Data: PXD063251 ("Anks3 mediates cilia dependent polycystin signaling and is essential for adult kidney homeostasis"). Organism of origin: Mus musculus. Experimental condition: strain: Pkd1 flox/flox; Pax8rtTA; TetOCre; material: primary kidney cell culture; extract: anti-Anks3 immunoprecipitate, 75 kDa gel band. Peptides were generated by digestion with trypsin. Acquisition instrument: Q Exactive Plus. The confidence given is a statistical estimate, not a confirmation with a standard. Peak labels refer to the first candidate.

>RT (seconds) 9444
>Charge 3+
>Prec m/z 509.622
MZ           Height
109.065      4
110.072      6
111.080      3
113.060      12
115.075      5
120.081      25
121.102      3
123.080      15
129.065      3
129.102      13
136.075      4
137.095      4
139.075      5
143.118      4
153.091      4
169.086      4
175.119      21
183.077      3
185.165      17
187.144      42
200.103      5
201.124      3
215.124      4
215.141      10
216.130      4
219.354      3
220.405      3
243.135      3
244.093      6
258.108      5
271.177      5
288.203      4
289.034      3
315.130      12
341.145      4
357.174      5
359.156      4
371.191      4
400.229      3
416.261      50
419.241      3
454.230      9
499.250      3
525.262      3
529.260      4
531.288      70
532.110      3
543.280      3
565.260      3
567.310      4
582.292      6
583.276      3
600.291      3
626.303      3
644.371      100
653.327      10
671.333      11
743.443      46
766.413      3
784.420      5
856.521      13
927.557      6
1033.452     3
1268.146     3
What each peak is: 175.12 = y1, 288.20 = y2, 416.26 = y3, 531.29 = y4, 644.37 = y5, 743.44 = y6, 856.52 = y7, 927.56 = y8, 215.14 = b2, 529.26 = b5, 600.29 = b6, 671.33 = b7, 784.42 = b8, 271.18 = y2-NH3, 582.29 = b6-H2O, 583.28 = b6-NH3, 653.33 = b7-H2O, 766.41 = b8-H2O, 187.14 = a2, 200.10 = internal-AQ, 244.09 = internal-QD, 258.11 = internal-DAA, 315.13 = internal-AQD, 357.17 = internal-LDQ, 371.19 = internal-DAAL
ID: TLAQDAALVLDQLR
Reliability: 99%
Modifications: none
Molecular formula: C66H115N19O22
Bonds covered: 10 of 13
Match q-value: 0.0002
Protein's organism: Mus musculus
Precursor neutral mass: 1525.844 Da
Order taken from the database: T1-L2, A3-D5